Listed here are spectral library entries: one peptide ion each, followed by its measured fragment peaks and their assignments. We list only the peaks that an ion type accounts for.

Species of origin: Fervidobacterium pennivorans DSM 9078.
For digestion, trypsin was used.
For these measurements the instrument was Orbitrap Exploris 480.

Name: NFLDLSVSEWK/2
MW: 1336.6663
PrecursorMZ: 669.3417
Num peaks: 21
120.081 719 Imm-F
129.102 330 y1-H2O
130.086 168 y1-NH3
147.113 280 y1
159.092 88 Imm-W
234.124 999 a2
262.119 314 b2
316.163 57 y2-NH3
333.193 249 y2
357.191 58 b3-H2O
358.175 58 b3-NH3
375.203 196 b3
444.226 57 y3-H2O
462.238 85 y3
490.233 112 b4
549.263 225 y4
648.327 98 y5
735.368 487 y6
848.451 270 y7
963.477 346 y8
1076.559 344 y9
Match probability: 0.99

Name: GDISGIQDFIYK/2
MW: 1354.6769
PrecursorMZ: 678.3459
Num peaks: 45
120.080 359 Imm-F
129.102 267 y1-H2O
130.086 133 y1-NH3
136.076 180 Imm-Y
143.118 110 GI-CO internal
145.061 130 a2
147.112 287 y1
171.112 56 GI internal
173.055 195 b2
173.128 142 IS-CO internal
183.113 64 IS-H2O internal
201.123 429 IS internal
229.118 80 DI internal
233.165 131 FI-CO internal
235.109 56 DF-CO internal
244.092 162 QD internal
258.144 210 a3
261.160 46 FI internal
263.101 42 DF internal
286.139 262 b3
292.165 41 y2-H2O
310.176 514 y2
355.160 111 b4-H2O
357.175 81 IQD internal
373.172 194 b4
376.187 54 DFI internal
386.205 36 SGIQ internal
391.160 186 QDF internal
402.196 67 a5
412.182 86 b5-H2O
414.198 47 GIQD internal
423.263 201 y3
430.193 105 b5
504.246 119 IQDF internal
515.279 58 a6
543.274 44 b6
570.327 242 y4
685.355 289 y5
795.399 75 y6-H2O
796.387 285 y6-NH3
813.413 536 y6
926.500 184 y7
966.499 41 y8-NH3
983.521 648 y8
1070.549 999 y9
Match probability: 0.99

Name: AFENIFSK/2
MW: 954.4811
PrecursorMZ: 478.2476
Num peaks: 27
120.081 999 Imm-F
129.102 391 y1-H2O
130.087 45 y1-NH3
147.113 95 y1
191.118 549 a2
200.140 30 NI-CO internal
216.098 12 EN-CO internal
216.134 31 y2-H2O
219.113 114 b2
226.082 24 EN-H2O internal
228.134 44 NI internal
234.145 142 y2
235.108 15 FS internal
244.093 122 EN internal
249.124 82 FE-CO internal
277.118 65 FE internal
339.166 48 ENI-H2O internal
357.176 83 ENI internal
375.204 16 NIF internal
381.213 197 y3
494.297 41 y4
504.246 16 FENI internal
608.339 113 y5
719.372 75 y6-H2O
720.362 41 y6-NH3
737.382 271 y6
884.454 39 y7
Match probability: 0.99

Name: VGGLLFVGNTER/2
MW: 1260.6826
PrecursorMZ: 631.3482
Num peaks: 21
120.081 335 Imm-F
129.102 330 a2
157.097 107 b2
175.119 216 y1
186.123 50 a3
214.119 366 b3
228.134 289 GGL internal
284.196 36 GLL internal
299.208 355 a4
327.202 157 b4
341.218 172 GGLL internal
412.293 80 a5
440.289 49 b5
519.251 46 y4
576.273 466 y5
675.342 487 y6
805.379 46 y7-NH3
822.410 999 y7
935.494 573 y8
1048.581 38 y9
1162.619 146 y11
Match probability: 0.99

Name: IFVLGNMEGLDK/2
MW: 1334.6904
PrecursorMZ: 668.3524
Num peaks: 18
120.081 571 Imm-F
129.102 320 y1-H2O
130.086 83 y1-NH3
147.113 183 y1
233.165 818 a2
244.131 53 y2-H2O
261.160 999 b2
285.156 60 LGN internal
360.228 190 b3
375.221 48 y3
432.246 229 y4
561.287 97 y5
692.328 88 y6
806.370 106 y7
863.393 613 y8
976.478 579 y9
1075.544 431 y10
1222.622 73 y11
Match probability: 0.99

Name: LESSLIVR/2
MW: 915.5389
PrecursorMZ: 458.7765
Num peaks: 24
158.092 30 y1-NH3
173.128 17 SL-CO internal
175.119 162 y1
185.164 21 IV-CO internal
201.123 18 SL internal
213.159 28 IV internal
215.139 598 a2
243.134 247 b2
257.160 49 y2-NH3
270.145 46 SSL-H2O internal
274.187 64 y2
288.156 50 SSL internal
312.156 12 b3-H2O
330.166 11 b3
370.246 23 y3-NH3
387.272 92 y3
399.186 24 b4-H2O
401.239 30 SSLI internal
500.357 71 y4
587.387 118 y5
656.409 32 y6-H2O
674.419 999 y6
785.450 110 y7-H2O
803.461 329 y7
Match probability: 0.99